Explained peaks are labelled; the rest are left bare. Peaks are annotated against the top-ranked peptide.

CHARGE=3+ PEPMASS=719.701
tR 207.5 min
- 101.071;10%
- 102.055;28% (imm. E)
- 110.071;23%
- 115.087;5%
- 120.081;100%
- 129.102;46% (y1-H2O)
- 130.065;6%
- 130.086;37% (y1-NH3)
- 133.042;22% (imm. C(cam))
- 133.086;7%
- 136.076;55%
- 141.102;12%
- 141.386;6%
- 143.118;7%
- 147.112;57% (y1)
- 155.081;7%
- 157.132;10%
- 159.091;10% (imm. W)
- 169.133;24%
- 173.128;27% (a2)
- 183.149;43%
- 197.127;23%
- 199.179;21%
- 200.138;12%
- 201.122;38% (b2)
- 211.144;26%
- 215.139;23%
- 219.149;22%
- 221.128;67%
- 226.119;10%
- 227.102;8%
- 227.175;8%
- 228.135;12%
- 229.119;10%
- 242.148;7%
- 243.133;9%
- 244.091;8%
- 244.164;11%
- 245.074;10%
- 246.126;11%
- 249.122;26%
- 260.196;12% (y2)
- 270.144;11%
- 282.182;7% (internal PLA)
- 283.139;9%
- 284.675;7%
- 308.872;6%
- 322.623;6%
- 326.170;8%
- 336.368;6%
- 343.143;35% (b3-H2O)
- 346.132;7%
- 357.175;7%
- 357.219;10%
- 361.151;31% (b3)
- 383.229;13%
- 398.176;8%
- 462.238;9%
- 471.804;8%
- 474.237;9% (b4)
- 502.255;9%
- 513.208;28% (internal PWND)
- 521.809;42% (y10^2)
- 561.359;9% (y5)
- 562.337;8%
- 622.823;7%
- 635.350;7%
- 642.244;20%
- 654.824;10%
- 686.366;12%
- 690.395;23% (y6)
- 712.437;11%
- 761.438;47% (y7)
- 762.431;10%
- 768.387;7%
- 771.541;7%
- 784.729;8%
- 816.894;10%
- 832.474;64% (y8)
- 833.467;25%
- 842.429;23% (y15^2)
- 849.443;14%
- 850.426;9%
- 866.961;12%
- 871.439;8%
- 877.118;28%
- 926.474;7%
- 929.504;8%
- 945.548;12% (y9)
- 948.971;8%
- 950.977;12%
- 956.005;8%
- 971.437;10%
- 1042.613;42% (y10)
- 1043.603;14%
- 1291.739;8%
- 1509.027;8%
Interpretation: VTC[Carbamidomethyl]LPWNDEPLAAETSLLK
Reliability: high
Mods: carbamidomethylation on C3 | Elemental formula: C96H153N23O31S | Intensity explained: 38% | Bonds covered: 11 of 18 | Organism: Homo sapiens | Residues the ladder does not order: V1-T2, P5-E9, T15-L17

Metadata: The sample was obtained from Homo sapiens. The sample: material: colorectal tissue, microdissected cells (FFPE); clinical group: normal mucosa. Digested with trypsin. Peptides were fragmented with HCD.